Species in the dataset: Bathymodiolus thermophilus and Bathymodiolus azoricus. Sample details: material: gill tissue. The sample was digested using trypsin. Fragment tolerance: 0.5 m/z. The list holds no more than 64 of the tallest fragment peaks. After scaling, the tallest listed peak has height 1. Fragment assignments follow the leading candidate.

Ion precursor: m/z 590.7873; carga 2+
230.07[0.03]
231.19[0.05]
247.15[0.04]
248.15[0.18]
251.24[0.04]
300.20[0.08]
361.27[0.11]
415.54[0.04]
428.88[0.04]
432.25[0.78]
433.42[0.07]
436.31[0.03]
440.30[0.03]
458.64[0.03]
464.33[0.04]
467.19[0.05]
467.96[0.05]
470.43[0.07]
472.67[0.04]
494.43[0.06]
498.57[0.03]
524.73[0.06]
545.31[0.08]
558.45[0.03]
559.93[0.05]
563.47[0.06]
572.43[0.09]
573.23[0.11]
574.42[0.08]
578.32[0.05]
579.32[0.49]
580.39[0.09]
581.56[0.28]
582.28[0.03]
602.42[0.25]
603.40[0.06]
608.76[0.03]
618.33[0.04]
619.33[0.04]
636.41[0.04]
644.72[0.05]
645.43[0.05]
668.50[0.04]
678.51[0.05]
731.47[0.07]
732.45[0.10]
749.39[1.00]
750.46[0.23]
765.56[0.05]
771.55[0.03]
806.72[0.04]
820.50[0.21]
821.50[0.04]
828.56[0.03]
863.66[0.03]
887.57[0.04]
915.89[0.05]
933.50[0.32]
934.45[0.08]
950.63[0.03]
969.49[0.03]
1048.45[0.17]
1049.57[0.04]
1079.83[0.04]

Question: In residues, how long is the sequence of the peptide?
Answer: A total of 11 residues.

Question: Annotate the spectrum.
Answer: {"749.39": "y7", "432.25": "y4 or b4", "579.32": "b5", "933.50": "b9", "602.42": "y6", "750.46": "y7 isotope", "820.50": "b8", "248.15": "y2", "1048.45": "b10", "361.27": "y3", "732.45": "b7-17 or y7-17", "580.39": "b5 isotope", "934.45": "y9", "545.31": "y5", "603.40": "y6 isotope", "231.19": "y2-17", "619.33": "b6-17", "1049.57": "b10 isotope", "247.15": "b2", "618.33": "b6-18", "636.41": "b6", "821.50": "b8 isotope"}

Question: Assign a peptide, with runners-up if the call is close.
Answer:
#1 VM(+15.99)QGFGIALDN [secure, 99%]

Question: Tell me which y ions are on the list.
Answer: y2, y3, y5, y6, y7 and y9.

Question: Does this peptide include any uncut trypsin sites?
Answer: Missed cleavages: none.